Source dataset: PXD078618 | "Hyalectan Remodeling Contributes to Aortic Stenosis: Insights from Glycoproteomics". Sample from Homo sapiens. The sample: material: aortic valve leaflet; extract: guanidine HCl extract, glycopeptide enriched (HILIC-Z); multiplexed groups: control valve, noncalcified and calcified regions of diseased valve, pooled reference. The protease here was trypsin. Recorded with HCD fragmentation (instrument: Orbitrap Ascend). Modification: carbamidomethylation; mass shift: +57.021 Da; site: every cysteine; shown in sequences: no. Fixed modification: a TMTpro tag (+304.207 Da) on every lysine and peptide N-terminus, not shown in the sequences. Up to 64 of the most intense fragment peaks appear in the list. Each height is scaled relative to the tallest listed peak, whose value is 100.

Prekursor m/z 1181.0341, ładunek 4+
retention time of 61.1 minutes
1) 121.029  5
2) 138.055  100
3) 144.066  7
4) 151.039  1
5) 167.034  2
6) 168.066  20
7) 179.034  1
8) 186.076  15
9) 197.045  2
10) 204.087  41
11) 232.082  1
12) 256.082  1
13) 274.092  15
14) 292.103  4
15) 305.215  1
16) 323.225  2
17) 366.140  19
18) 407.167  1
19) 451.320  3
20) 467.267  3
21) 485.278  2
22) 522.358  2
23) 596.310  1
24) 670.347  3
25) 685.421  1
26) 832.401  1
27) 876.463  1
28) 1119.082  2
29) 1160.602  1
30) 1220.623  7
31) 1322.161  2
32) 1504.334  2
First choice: VDLEDFENNTAYAK plus an N-glycan near 2483 Da; its composition is open, taking the precursor as the M+1 isotope peak (confidence 0.90)
Measured neutral mass: 4720.107 Da
Matched peaks:
1) 121.029  5 [unassigned]
2) 138.055  100 [HexNAc fragment]
3) 144.066  7 [HexNAc fragment]
4) 151.039  1 [unassigned]
5) 167.034  2 [unassigned]
6) 168.066  20 [HexNAc-2H2O]
7) 179.034  1 [unassigned]
8) 186.076  15 [HexNAc-H2O]
9) 197.045  2 [unassigned]
10) 204.087  41 [HexNAc]
11) 232.082  1 [unassigned]
12) 256.082  1 [unassigned]
13) 274.092  15 [unassigned]
14) 292.103  4 [unassigned]
15) 305.215  1 [whole tag]
16) 323.225  2 [unassigned]
17) 366.140  19 [HexHexNAc]
18) 407.167  1 [unassigned]
19) 451.320  3 [y1]
20) 467.267  3 [unassigned]
21) 485.278  2 [unassigned]
22) 522.358  2 [y2]
23) 596.310  1 [unassigned]
24) 670.347  3 [unassigned]
25) 685.421  1 [y3]
26) 832.401  1 [unassigned]
27) 876.463  1 [b5]
28) 1119.082  2 [Y0^2]
29) 1160.602  1 [unassigned]
30) 1220.623  7 [Y1^2]
31) 1322.161  2 [Y2^2]
32) 1504.334  2 [unassigned]